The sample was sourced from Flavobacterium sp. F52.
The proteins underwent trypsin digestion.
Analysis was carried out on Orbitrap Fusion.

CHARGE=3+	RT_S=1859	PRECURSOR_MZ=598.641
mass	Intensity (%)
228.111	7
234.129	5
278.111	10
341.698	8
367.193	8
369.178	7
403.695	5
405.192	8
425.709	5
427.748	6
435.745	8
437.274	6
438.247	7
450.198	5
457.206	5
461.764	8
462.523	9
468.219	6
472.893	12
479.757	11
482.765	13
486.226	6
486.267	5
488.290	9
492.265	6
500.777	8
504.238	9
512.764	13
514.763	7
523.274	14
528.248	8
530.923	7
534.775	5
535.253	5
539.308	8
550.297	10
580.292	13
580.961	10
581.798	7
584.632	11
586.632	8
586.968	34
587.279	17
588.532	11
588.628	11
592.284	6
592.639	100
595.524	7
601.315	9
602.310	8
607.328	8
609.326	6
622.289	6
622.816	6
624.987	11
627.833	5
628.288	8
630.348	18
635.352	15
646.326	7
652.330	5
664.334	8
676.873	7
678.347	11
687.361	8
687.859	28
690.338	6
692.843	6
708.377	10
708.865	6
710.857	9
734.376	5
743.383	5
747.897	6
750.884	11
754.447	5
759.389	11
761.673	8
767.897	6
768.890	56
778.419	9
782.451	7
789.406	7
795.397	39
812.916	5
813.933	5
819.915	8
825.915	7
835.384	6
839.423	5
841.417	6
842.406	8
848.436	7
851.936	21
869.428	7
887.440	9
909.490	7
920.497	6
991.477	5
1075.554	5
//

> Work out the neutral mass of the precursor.
1792.901 Da, obtained as 3 × (m/z − 1.00728).

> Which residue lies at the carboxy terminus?
Residue: arginine (R).

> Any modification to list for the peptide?
No reportable modification.

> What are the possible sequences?
EKYNLTHLSTGDIFR
P(correct): 0.99

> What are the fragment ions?
y9-17^2+ at 514.763; y9^2+ at 523.274; b9-18^2+ at 534.775; b4 at 535.253; y4 at 550.297; precursor-18^3+ at 592.639; y5 at 607.328; b11^2+ at 622.816; y11^2+ at 630.348; y12-18^2+ at 678.347; y12^2+ at 687.361; y6 at 708.377; y13^2+ at 768.890; y7 at 795.397; b7-17 at 869.428

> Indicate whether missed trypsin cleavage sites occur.
The number of missed sites is 1: after K2.

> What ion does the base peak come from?
m/z 592.639 is labelled precursor-18^3+, which refers to the whole peptide after loss of water.